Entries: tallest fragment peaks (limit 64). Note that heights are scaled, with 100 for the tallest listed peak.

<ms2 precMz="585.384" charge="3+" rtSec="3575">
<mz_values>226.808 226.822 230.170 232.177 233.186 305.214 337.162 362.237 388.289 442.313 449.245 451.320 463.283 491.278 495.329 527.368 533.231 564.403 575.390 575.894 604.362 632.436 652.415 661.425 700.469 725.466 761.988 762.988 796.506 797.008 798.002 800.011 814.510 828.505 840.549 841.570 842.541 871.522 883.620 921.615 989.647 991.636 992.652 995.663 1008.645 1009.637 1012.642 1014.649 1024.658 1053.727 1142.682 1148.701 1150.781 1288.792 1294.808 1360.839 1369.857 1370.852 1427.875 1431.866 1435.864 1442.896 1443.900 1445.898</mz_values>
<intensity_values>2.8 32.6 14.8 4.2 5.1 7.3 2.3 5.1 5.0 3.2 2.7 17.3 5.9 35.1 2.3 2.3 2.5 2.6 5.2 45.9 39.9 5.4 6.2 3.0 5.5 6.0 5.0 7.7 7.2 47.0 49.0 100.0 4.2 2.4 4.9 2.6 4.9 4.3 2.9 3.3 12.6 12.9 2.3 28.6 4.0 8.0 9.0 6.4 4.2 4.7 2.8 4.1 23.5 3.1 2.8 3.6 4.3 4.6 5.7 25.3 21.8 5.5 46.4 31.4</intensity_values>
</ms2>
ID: [+304.2071]-GEIPGLK[+304.2071]K[+304.2071]
Certainty: 99%
Modified residues: a TMTpro tag on the N-terminus, a TMTpro tag on K7 and a TMTpro tag on K8
Calculated monoisotopic mass: 1753.1283 Da
Intensity explained: 27%
Observed mass: 1753.130 Da
Assigned peaks: {"y5^2+": 575.89, "b3": 604.36, "b2": 491.28, "y5": 1150.78, "y1": 451.32, "intact tag": 305.21, "b7^2+": 652.42, "a2": 463.28, "int. PGLK[+304.2071]": 700.47, "y6^2+": 632.44, "b1": 362.24, "y4": 1053.73, "b6": 871.52, "y2^2+": 442.31, "y2": 883.62, "y4^2+": 527.37}

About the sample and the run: Peptides were produced with trypsin as the protease. The peptides were measured on Orbitrap Fusion Lumos.